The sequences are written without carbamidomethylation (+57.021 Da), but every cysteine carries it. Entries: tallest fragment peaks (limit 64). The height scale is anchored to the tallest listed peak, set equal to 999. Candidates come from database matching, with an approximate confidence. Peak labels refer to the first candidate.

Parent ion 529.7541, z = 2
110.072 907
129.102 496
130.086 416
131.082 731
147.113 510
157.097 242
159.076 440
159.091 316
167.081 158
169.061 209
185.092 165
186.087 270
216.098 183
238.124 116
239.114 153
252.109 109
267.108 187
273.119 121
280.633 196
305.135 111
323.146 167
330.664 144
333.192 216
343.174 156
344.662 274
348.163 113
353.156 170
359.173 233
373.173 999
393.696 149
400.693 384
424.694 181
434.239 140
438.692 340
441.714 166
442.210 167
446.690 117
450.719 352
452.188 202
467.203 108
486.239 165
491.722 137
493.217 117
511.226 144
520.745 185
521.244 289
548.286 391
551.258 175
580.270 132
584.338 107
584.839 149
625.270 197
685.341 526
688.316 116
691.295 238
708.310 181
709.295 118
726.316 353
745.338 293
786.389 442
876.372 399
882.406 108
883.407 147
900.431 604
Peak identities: y1 +K = 147.11; y2 +W = 333.19; y3 +T = 434.24; y4 +N = 548.29; y5 +H = 685.34; y5++ = 343.17; y6 +T = 786.39; y6++ = 393.70; y7 +N = 900.43; y7++ = 450.72; y8++ +A = 486.24; b2 +SA = 159.08; b3 +N = 273.12; b5 +TH = 511.23; b6 +N = 625.27; b7 +T = 726.32; y1-H2O = 129.10; y1-NH3 = 130.09; y7-NH3 = 883.41; y7-H2O++ = 441.71; y7-NH3++ = 442.21; b5-H2O = 493.22; b7-H2O = 708.31; b7-NH3 = 709.30; a2 = 131.08; parent-H2O++ = 520.75; parent-NH3++ = 521.24; AN internal = 186.09; NT internal = 216.10; TH internal = 239.11; HN internal = 252.11; NTH internal = 353.16; NTHN internal = 467.20; immonium H = 110.07; immonium W = 159.09
Call: SANTHNTWK (prob. 0.99)
Mods: none | Formula: C45H67N15O15 | Bonds covered: 8 of 8 | Neutral mass: 1057.494 Da | Order not fixed by the main ion series: none

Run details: Sample from Homo sapiens. These are HCD spectra.